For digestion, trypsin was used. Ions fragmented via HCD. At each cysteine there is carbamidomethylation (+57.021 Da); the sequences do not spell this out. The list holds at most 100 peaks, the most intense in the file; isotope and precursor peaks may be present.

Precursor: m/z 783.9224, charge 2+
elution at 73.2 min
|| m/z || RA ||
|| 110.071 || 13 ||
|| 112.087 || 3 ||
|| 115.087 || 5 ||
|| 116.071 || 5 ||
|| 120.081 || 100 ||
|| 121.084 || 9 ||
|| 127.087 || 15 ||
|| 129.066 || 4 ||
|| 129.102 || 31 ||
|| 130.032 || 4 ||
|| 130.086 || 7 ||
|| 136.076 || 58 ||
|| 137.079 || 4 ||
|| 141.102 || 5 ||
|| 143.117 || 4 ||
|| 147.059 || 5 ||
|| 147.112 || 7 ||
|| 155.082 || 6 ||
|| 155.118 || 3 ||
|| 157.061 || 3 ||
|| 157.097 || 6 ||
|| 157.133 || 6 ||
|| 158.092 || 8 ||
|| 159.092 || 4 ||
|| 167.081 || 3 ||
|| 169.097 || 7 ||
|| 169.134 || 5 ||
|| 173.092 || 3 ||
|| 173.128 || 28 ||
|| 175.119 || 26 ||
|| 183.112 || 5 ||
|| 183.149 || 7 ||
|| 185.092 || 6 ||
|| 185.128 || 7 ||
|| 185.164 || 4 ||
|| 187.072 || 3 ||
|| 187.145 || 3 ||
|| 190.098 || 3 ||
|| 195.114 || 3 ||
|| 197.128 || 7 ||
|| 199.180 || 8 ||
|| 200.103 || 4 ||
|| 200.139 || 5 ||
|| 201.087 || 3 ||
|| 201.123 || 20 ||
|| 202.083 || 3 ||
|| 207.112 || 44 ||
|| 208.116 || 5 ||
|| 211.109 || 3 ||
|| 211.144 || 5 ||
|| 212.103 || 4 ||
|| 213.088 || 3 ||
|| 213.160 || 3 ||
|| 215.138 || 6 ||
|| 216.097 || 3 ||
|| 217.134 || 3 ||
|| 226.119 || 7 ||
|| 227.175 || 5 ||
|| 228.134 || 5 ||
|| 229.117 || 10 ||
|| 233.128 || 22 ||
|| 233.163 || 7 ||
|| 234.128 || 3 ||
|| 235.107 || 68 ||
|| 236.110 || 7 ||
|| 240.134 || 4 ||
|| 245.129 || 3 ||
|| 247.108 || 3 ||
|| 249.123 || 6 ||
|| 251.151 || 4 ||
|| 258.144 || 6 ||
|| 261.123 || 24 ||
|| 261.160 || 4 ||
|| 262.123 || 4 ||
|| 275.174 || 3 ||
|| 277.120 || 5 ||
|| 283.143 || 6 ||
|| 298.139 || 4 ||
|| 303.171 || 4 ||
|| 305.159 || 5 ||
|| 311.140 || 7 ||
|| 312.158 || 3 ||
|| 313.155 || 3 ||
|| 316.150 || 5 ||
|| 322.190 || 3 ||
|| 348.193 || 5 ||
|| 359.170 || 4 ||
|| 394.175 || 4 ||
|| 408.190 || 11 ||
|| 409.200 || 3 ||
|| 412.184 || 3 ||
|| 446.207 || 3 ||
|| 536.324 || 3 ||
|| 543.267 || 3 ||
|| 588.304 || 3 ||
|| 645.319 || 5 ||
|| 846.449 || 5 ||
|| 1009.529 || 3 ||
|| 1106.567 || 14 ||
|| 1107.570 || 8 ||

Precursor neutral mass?
The value is 1565.830 Da, the product of (m/z − 1.00728) and 2.

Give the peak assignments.
112.087  immonium R-NH3
120.081  immonium F
121.084  immonium F isotope
136.076  immonium Y
137.079  immonium Y isotope
157.133  internal AL-CO
158.092  y1-NH3
175.119  y1
183.149  internal LP-CO
185.128  internal AL
187.145  internal TL-CO
197.128  internal TL-H2O
199.180  internal LL-CO
207.112  a2
208.116  a2 isotope
211.144  internal LP
215.138  internal TL
227.175  internal LL
233.128  internal PY-CO
233.163  internal LF-CO
235.107  b2
236.110  b2 isotope
261.123  internal PY
261.160  internal LF
262.123  internal PY isotope
283.143  internal YF-CO
305.159  y2-NH3
311.140  internal YF
322.190  y2
348.193  b3
394.175  internal FYT-H2O
408.190  internal PYF
412.184  internal FYT
536.324  y4
846.449  y6
1009.529  y7
1106.567  y8
1107.570  y8 isotope

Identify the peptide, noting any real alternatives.
1. YALLPYFYTLFR: 99%

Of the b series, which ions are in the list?
b2 and b3.